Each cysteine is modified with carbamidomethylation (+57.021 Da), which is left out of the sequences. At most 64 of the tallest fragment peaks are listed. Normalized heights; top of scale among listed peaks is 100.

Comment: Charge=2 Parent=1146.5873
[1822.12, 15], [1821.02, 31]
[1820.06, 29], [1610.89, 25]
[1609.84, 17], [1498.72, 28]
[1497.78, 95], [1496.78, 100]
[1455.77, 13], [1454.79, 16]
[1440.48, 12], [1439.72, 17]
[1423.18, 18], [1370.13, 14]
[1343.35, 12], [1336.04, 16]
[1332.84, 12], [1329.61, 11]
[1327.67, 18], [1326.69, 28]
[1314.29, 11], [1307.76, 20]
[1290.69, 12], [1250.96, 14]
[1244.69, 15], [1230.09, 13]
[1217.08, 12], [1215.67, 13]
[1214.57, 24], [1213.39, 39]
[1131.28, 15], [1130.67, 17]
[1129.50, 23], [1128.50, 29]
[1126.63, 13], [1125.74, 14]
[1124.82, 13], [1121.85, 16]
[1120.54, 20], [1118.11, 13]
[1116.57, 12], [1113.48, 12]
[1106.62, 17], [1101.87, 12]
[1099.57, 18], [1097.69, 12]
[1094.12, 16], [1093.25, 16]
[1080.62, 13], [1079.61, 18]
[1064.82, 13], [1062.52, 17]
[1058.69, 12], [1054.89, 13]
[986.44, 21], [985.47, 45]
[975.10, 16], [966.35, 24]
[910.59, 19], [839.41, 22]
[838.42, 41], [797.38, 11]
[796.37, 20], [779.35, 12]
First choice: DDNQPIIGLLDIFGFENFPK - high, 90%
Modifications: none
Formula: C107H158N24O32
Theoretical neutral mass: 2291.1474 Da
Backbone bonds with an ion: 8 of 19
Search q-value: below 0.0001
Measured neutral mass: 2291.160 Da
Residues whose order the peaks leave open: D1-Q4, P5-I6, D11-I12, G14-K20
Annotated peaks: 779.35 b7-NH3, 796.37 b7, 797.38 b7 13C, 838.42 y7, 839.41 y7 13C, 910.59 y16++, 966.35 b9, 985.47 y8, 986.44 y8 13C, 1062.52 b10-NH3, 1079.61 b10, 1080.62 b10 13C, 1213.39 y10, 1214.57 y10 13C, 1290.69 b12-NH3, 1307.76 b12, 1326.69 y11, 1327.67 y11 13C, 1439.72 y12, 1454.79 b13, 1455.77 b13 13C, 1496.78 y13, 1497.78 y13 13C, 1609.84 y14, 1820.06 y16, 1821.02 y16 13C

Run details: Organism of origin: Magallana gigas. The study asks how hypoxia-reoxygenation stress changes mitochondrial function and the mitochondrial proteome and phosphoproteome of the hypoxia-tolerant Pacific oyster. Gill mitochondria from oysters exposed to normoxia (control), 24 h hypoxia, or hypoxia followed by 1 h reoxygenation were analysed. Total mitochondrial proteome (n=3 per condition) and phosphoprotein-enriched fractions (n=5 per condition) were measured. enzyme=trypsin. The fragment scans are low resolution (about ±0.5 m/z).